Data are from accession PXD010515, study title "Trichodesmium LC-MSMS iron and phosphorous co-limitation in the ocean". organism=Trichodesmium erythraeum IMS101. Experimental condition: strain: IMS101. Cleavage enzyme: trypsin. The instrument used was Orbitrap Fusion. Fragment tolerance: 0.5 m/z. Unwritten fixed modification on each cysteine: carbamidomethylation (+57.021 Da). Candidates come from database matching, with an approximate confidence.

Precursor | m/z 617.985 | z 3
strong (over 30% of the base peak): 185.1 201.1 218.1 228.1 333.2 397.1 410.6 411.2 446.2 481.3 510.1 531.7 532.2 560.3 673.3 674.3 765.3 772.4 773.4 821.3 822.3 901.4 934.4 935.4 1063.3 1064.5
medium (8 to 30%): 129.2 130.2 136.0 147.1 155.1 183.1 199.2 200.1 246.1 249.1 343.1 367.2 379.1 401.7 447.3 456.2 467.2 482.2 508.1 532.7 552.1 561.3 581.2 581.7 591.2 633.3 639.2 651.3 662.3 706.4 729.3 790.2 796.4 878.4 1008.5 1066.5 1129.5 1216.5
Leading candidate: QAEIGHSDIEVINLDAK (secure, 99%)
PTMs: none; Formula: C79H130N22O29; Theoretical neutral mass: 1850.9374 Da; Intensity explained: 41%; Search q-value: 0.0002; Protein match: Chromophore lyase CpcS/CpeS 2 (cpcS2, Q10XT3); Position in protein: 27-43; Neutral mass: 1850.933 Da; Residues the ladder does not order: Q1-A2, E3-H6
Annotation:
673.3 y6
560.3 y5
410.6 b8-H2O^2+
772.4 y7
901.4 y8
333.2 y3
218.1 y2
773.4 y7 M+1
201.1 y2-NH3
446.2 y4
674.3 y6 M+1
481.3 b5-H2O
561.3 y5 M+1
706.4 y13^2+ or b7-NH3
467.2 b9-H2O^2+
147.1 y1
581.2 b11-H2O^2+
200.1 b2
183.1 b2-NH3
1129.5 y10
1216.5 y11
508.1 y9^2+